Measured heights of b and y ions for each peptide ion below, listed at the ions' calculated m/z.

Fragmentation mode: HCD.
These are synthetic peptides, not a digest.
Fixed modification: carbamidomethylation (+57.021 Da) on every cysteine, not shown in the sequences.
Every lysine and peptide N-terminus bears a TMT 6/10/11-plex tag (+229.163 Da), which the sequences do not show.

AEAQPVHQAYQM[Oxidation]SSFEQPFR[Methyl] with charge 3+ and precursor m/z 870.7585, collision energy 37
- pico 189.135 intens. 13 [y1]
- pico 217.132 intens. 3 [y3^2+]
- pico 301.207 intens. 5 [b1]
- pico 430.250 intens. 12 [b2]
- pico 433.256 intens. 12 [y3]
- pico 481.766 intens. 40 [b7^2+]
- pico 501.287 intens. 22 [b3]
- pico 545.796 intens. 46 [b8^2+]
- pico 561.314 intens. 12 [y4]
- pico 581.314 intens. 35 [b9^2+]
- pico 629.346 intens. 100 [b4]
- pico 662.846 intens. 12 [b10^2+]
- pico 690.357 intens. 5 [y5]
- pico 726.398 intens. 17 [b5]
- pico 726.875 intens. 7 [b11^2+]
- pico 825.467 intens. 68 [b6]
- pico 837.425 intens. 6 [y6]
- pico 843.909 intens. 4 [b13^2+]
- pico 893.404 intens. 3 [y14^2+]
- pico 924.457 intens. 11 [y7]
- pico 962.526 intens. 7 [b7]
- pico 1011.489 intens. 16 [y8]
- pico 1090.584 intens. 3 [b8]
- pico 1158.525 intens. 3 [y9]
- pico 1286.583 intens. 2 [y10]
- pico 1449.647 intens. 3 [y11]

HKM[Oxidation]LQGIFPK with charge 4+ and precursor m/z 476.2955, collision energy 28
- pico 184.118 intens. 1 [b1^2+]
- pico 237.168 intens. 35 [y2^2+]
- pico 242.167 intens. 1 [b2^3+]
- pico 291.179 intens. 11 [b3^3+]
- pico 310.702 intens. 8 [y3^2+]
- pico 328.874 intens. 4 [b4^3+]
- pico 362.747 intens. 8 [b2^2+]
- pico 367.229 intens. 2 [b1]
- pico 371.560 intens. 9 [b5^3+]
- pico 376.276 intens. 33 [y1]
- pico 390.567 intens. 20 [b6^3+]
- pico 436.265 intens. 12 [b3^2+]
- pico 473.328 intens. 100 [y2]
- pico 492.807 intens. 14 [b4^2+]
- pico 556.836 intens. 17 [b5^2+]
- pico 585.347 intens. 81 [b6^2+]
- pico 620.397 intens. 18 [y3]
- pico 641.889 intens. 35 [b7^2+]
- pico 715.423 intens. 4 [b8^2+]
- pico 790.502 intens. 2 [y5]

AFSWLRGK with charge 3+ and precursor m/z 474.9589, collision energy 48
- pico 301.207 intens. 100 [b1]
- pico 376.276 intens. 19 [y1]
- pico 433.297 intens. 58 [y2]
- pico 448.276 intens. 77 [b2]
- pico 488.301 intens. 1 [y6^2+]
- pico 535.308 intens. 76 [b3]
- pico 721.387 intens. 8 [b4]
- pico 834.471 intens. 3 [b5]

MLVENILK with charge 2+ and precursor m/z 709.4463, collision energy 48
- pico 361.211 intens. 100 [b1]
- pico 376.276 intens. 37 [y1]
- pico 474.295 intens. 63 [b2]
- pico 489.360 intens. 21 [y2]
- pico 573.363 intens. 23 [b3]
- pico 602.444 intens. 5 [y3]
- pico 702.406 intens. 23 [b4]
- pico 716.487 intens. 5 [y4]
- pico 816.449 intens. 21 [b5]
- pico 845.529 intens. 3 [y5]
- pico 929.533 intens. 3 [b6]
- pico 944.598 intens. 2 [y6]